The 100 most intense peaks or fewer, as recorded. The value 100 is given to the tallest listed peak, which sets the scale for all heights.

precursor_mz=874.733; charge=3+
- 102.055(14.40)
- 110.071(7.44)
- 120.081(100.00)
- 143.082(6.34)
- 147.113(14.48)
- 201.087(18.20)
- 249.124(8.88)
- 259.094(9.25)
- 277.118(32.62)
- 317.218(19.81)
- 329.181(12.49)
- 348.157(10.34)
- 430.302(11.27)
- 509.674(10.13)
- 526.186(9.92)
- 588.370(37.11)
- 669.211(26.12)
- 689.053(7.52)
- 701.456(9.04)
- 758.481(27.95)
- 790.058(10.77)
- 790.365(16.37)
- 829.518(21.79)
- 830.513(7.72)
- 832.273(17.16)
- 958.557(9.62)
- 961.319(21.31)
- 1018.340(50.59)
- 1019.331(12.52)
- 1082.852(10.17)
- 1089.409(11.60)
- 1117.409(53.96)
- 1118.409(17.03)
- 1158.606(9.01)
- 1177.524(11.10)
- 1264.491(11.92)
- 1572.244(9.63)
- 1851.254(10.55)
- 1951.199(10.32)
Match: GDDEHDYEGVFEAAEEAGIGTLGIK - 0.99
Molecular formula: C113H168N28O44 | Calculated monoisotopic mass: 2621.1769 Da | Share of listed intensity explained: 81% | Backbone bonds with an ion: 13 of 24 | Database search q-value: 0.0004
Peak assignments:
147.11	y1
317.22	y3
430.30	y4
588.37	y6
701.46	y7
758.48	y8
829.52	y9
958.56	y10
669.21	b6
832.27	b7
961.32	b8
1018.34	b9
509.67	b9++
1117.41	b10
1089.41	a10
143.08	int. AA
201.09	int. EA
249.12	int. FE-CO
259.09	int. EE
277.12	int. FE
329.18	int. GIGT
348.16	int. FEA
102.06	imm E
110.07	imm H
120.08	imm F
1118.41	b10 13C

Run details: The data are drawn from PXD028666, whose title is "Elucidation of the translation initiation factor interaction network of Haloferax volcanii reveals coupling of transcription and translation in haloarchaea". Sample organism: Haloferax volcanii. Sample conditions: material: cytoplasmic extract, nickel affinity eluate; extract: His6-tag co-affinity isolation, tryptic digest. The sample was digested using trypsin. Recorded with HCD fragmentation (instrument: LTQ Orbitrap Velos).